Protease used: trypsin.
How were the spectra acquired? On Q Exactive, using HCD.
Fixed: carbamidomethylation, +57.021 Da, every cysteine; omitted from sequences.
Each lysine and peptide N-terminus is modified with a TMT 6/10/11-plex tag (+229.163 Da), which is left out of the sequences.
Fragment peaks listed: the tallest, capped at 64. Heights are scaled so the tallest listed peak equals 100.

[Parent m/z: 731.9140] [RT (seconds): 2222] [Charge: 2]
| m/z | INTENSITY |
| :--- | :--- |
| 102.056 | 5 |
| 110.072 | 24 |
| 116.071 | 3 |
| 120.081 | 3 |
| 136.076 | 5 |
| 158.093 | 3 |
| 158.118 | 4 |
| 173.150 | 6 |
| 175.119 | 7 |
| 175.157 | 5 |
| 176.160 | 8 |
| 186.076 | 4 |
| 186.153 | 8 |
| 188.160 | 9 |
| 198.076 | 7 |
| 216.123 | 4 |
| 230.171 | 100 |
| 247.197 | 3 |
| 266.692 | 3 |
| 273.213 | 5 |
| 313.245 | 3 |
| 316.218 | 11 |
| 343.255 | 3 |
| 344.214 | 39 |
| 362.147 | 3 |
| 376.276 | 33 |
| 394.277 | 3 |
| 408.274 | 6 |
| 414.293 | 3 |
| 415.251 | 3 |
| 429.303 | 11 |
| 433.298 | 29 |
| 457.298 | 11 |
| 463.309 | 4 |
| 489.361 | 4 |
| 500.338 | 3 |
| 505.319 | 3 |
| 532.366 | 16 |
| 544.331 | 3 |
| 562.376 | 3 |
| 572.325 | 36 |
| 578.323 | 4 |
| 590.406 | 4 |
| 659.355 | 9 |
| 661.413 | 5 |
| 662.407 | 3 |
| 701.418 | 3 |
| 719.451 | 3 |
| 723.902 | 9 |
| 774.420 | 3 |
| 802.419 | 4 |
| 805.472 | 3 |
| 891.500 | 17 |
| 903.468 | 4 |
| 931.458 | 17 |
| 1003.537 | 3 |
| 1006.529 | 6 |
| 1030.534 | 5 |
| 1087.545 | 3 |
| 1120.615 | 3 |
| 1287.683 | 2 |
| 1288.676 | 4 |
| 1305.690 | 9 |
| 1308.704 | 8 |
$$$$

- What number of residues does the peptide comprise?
  It has 9 residues.

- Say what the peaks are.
  230.171 intact tag
344.214 b1
572.325 b3
376.276 y1
433.298 y2
931.458 b6
891.500 y6
532.366 y3
457.298 b2
316.218 a1
429.303 a2
659.355 b4
1006.529 y7
661.413 y4
1030.534 b7
102.056 Imm-E
903.468 a6
802.419 b5
544.331 a3
774.420 a5
1087.545 b8

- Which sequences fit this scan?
  - NIDSE[Methyl]EVGK - good, 90%

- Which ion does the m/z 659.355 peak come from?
  It is b4 at m/z 659.355: the first 4 residues (NIDS), charge 1+.